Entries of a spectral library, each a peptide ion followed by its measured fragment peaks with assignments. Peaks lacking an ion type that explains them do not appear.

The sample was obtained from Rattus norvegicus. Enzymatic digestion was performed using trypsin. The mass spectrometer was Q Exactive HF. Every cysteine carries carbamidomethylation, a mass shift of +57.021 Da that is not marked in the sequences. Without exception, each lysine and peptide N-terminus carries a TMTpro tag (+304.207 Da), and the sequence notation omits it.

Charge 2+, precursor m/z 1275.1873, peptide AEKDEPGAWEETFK
305.214	17 intact tag
376.251	12 b1
451.319	42 y1
505.294	9 b2
598.388	29 y2
699.435	33 y3
828.478	25 y4
937.595	18 b3
957.520	21 y5
1052.622	100 b4
1143.599	24 y6
1153.671	17 a5
1181.664	80 b5
1214.636	8 y7
1271.658	8 y8
1335.739	12 b7
1368.711	78 y9
1378.781	8 a8
1406.775	30 b8
1479.743	16 y10-H2O
1497.753	30 y10
1592.854	14 b9
1612.783	9 y11
1721.897	22 b10
1850.938	22 b11
1933.978	10 b12-H2O
1951.989	13 b12
Probability: 99%

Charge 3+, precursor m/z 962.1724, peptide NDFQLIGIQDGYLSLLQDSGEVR
120.081	16 immonium F
136.076	21 immonium Y
175.119	11 y1
244.093	8 int QD
274.188	11 y2
301.114	6 int QDG
534.285	23 b2
547.282	27 y5
653.357	6 a3
662.310	13 y6
681.353	28 b3
781.415	6 a4
790.367	27 y7
809.411	100 b4
894.500	10 a5
903.453	38 y8
922.495	91 b5
1016.537	19 y9
1035.579	59 b6
1092.601	45 b7
1103.569	59 y10
1205.685	26 b8
1216.653	35 y11
1379.717	8 y12
1436.738	24 y13
1551.765	19 y14
1662.800	7 y15-NH3
1679.823	12 y15
1849.929	9 y17
Probability: 99%

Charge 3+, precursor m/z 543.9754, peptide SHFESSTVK
110.071	34 immonium H
120.081	71 immonium F
249.123	4 int FE-CO
277.118	5 int FE
305.214	16 intact tag
392.247	19 b1
451.320	57 y1
501.311	42 a2
511.295	7 b2-H2O
529.305	100 b2
550.389	28 y2
648.379	11 a3
651.436	15 y3
676.374	25 b3
738.468	13 y4
777.421	8 a4
805.416	41 b4
825.500	18 y5
864.453	4 a5
874.438	14 b5-H2O
892.448	21 b5
954.543	7 y6
961.470	7 b6-H2O
979.479	3 b6
1062.518	6 b7-H2O
Probability: 99%